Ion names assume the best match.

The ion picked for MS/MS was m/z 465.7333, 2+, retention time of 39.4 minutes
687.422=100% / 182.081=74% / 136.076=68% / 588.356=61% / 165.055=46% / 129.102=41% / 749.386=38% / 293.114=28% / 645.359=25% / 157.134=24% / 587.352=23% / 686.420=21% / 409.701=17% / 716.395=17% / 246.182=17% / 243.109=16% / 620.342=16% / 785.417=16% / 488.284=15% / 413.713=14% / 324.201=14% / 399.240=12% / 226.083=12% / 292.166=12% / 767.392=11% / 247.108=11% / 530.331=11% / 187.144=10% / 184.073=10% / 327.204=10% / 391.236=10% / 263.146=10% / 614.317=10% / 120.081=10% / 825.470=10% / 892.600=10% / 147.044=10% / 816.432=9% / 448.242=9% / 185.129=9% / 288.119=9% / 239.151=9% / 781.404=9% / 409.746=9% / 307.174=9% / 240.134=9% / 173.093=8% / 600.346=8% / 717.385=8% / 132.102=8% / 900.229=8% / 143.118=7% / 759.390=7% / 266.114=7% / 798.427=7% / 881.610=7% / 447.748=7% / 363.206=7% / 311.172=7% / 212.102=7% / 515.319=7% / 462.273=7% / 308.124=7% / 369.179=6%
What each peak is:
ion	m/z
y1	182.081
y7	767.392
b2	292.166
b3	391.236
b4	462.273
b6	620.342
b7	749.386
y2-H2O	293.114
int. SAE	288.119
imm. Y	136.076
Proposed sequence: YKVASAEY
Confidence: 99%
Mods: none | Cleavages seen: 6 of 7 | Species: Homo sapiens | Precursor neutral mass: 929.452 Da

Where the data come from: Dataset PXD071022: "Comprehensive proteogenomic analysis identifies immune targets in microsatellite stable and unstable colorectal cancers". Origin (species): Homo sapiens. Sample conditions: material: primary tumor tissue (colon); clinical group: colorectal adenocarcinoma; extract: HLA class I peptides (W6/32 immunoprecipitation). No enzymatic digestion preceded the measurement of these peptides. Data were collected on Orbitrap Ascend.